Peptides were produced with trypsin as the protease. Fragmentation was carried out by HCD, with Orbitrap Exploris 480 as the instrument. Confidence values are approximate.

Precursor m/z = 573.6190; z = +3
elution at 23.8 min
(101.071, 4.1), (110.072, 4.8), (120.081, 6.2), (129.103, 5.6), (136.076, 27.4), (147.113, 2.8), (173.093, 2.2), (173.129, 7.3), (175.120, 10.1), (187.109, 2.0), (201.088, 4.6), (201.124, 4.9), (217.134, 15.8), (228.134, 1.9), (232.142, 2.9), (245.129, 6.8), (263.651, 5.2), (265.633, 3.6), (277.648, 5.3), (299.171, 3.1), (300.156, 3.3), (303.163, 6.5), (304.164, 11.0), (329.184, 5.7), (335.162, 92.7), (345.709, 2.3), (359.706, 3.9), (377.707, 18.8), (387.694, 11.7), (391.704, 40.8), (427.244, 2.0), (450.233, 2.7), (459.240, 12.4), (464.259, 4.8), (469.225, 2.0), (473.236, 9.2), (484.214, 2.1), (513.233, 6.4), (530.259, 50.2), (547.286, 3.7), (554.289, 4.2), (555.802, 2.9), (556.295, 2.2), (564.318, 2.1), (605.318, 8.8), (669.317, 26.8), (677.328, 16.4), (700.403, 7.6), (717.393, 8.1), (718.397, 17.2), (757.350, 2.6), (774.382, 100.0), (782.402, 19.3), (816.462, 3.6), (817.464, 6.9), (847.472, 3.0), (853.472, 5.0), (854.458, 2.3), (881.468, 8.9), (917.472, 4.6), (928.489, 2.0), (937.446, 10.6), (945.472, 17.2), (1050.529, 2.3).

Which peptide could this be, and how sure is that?
M(+15.99)RLHDLYPFPEER
Chance of being right: 99%
Lower-ranked matches: n/a

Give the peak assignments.
175.120 y1
304.164 y2
530.259 y4
265.633 y4^2
677.328 y5
774.382 y6
387.694 y6^2
937.446 y7
469.225 y7^2
1050.529 y8
554.289 b4
277.648 b4^2
669.317 b5
335.162 b5^2
782.402 b6
391.704 b6^2
945.472 b7
473.236 b7^2
513.233 y4-17
757.350 y6-17
605.318 b5-64
718.397 b6-64
881.468 b7-64
917.472 a7
217.134 PF-28 internal
245.129 PF internal
110.072 immonium H
120.081 immonium F
136.076 immonium Y

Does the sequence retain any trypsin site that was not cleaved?
Yes; the enzyme missed 1, after R2.

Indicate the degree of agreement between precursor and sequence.
Calc. m/z 573.6155, error +6.1 ppm.

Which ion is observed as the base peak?
m/z: 774.382 | Ion: y6 | Description: the last 6 residues (PFPEER), charge 1+